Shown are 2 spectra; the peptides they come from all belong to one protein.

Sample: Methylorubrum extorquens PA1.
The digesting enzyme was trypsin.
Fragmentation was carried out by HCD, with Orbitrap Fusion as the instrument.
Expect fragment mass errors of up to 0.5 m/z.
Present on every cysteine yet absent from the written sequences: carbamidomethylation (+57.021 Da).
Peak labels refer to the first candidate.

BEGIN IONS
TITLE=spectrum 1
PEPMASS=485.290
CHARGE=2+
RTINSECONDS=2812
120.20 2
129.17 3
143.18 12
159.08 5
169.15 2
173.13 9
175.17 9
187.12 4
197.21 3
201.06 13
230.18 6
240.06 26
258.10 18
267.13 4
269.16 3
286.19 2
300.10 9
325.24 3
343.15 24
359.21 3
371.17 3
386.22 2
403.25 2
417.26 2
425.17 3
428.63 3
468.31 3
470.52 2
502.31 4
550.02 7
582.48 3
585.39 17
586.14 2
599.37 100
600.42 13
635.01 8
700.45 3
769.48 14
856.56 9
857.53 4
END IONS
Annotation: a2 (173.13), y1 (175.17), b2 (201.06), a3 (230.18), b3-H2O (240.06), b3 (258.10), y2-H2O (286.19), y5++ (300.10), b4 (371.17), y3-NH3 (386.22), y3 (403.25), b5 (468.31), y4 (502.31), y5 (599.37), y5 iso1 (600.42), y7 (769.48), y8 (856.56), y8 iso1 (857.53)
Likeliest peptide: ISGIPVVER (0.99)

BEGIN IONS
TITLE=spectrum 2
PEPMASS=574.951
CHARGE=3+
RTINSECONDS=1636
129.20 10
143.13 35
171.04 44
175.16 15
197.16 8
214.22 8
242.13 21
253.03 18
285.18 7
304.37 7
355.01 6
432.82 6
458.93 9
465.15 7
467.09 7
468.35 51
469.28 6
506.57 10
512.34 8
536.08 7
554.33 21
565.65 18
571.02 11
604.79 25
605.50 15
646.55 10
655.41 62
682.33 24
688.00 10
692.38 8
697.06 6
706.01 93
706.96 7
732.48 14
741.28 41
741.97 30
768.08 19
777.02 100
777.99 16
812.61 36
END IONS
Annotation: a2 (143.13), b2 (171.04), y1 (175.16), a3 (214.22), b3 (242.13), a4 (285.18), y2 (304.37), y7++ (432.82), b11++ (458.93), y8++ (468.35), y10++ (554.33), y11++ (604.79), y12++ (655.41), y13++ (706.01), y14-H2O++ (732.48), y14++ (741.28), y15-H2O++ (768.08), y15++ (777.02), y16++ (812.61)
Likeliest peptide: VAAATTTGDAGFERAER (0.99)

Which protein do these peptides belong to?
Inosine-5'-monophosphate dehydrogenase (guaB, A0A1S1P243).

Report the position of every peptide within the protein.
ISGIPVVER (122-130), VAAATTTGDAGFERAER (228-244).

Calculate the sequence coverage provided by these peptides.
The protein has 496 residues and they cover 26 of them (5%).